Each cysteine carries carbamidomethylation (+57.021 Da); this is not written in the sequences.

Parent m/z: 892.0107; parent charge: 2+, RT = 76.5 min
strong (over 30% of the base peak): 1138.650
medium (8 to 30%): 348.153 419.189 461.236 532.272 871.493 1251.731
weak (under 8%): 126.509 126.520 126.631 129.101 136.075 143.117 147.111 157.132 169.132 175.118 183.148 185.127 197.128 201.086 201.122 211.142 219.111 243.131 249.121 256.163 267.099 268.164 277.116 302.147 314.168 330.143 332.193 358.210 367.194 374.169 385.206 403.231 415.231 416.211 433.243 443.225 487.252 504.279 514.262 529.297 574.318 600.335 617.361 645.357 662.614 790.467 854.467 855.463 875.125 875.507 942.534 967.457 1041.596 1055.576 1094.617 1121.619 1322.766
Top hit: EFALAIPVAPGLTNTLR
Confidence: 0.99
Other possibilities: nothing close
Modifications: none | Chemical formula: C82H135N21O23 | Precursor error: +1.6 ppm | Matched intensity: 74% | Precursor neutral mass: 1782.007 Da
Marked peaks:
175.118: y1 +R
871.493: y8
942.534: y9 +A
1041.596: y10 +V
1138.650: y11 +P
1251.731: y12 +I
1322.766: y13 +A
277.116: b2 +EF
348.153: b3 +A
461.236: b4 +L
532.272: b5 +A
645.357: b6 +I
854.467: y8-NH3
1121.619: y11-NH3
617.361: y12-H2O++
330.143: b3-H2O
443.225: b4-H2O
514.262: b5-H2O
249.121: a2
433.243: a4
504.279: a5
157.132: AL-CO internal
169.132: PV-CO internal
183.148: IP-CO internal
185.127: AL internal
197.128: PV internal
211.142: IP internal
219.111: FA internal
256.163: ALA internal
268.164: PVA internal
332.193: FAL internal
403.231: FALA internal

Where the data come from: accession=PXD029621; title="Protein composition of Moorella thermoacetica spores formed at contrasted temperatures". Organism: Moorella thermoacetica ATCC 39073. Experimental condition: strain: ATCC 39073; material: spores; treatment: sporulation at 55 °C; medium: meat liver agar; extract: total spore protein extract. Digested with trypsin. Instrument: Exactive Plus; fragmentation: HCD.